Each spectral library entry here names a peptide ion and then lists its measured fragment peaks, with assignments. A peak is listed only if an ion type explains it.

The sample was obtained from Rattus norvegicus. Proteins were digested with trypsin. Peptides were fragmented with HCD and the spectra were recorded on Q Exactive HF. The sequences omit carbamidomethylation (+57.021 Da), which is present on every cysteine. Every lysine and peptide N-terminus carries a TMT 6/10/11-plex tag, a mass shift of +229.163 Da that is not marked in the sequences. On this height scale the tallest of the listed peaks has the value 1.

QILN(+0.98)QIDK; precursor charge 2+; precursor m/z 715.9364
230.170/1.00 = tag ion
330.233/0.10 = a1
358.229/0.36 = b1
376.276/0.77 = y1
443.318/0.09 = a2
471.314/0.52 = b2
491.303/0.12 = y2
584.397/0.27 = b3
604.385/0.15 = y3
682.404/0.05 = b4-NH3
699.427/0.70 = b4
706.927/0.07 = prec-H2O++
707.424/0.13 = prec-NH3++
732.447/0.56 = y4
827.475/0.10 = b5
847.474/0.35 = y5
960.555/0.16 = y6
1055.597/0.15 = b7
Confidence in the match: 99%

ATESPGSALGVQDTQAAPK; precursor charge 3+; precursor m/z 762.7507
101.071/0.04 = Imm-Q
230.170/0.39 = tag ion
301.209/0.06 = b1
327.130/0.05 = int(QDT-H2O)
345.141/0.04 = int(QDT)
376.276/0.33 = y1
473.329/1.00 = y2
531.298/0.08 = b3
544.367/0.30 = y3
600.325/0.07 = b4-H2O
615.404/0.28 = y4
618.331/0.18 = b4
743.464/0.06 = y5
772.400/0.04 = b6
844.512/0.06 = y6
859.436/0.09 = b7
930.476/0.26 = b8
959.542/0.06 = y7
1043.558/0.19 = b9
1087.600/0.05 = y8
1100.579/0.19 = b10
1199.651/0.16 = b11
Confidence in the match: 99%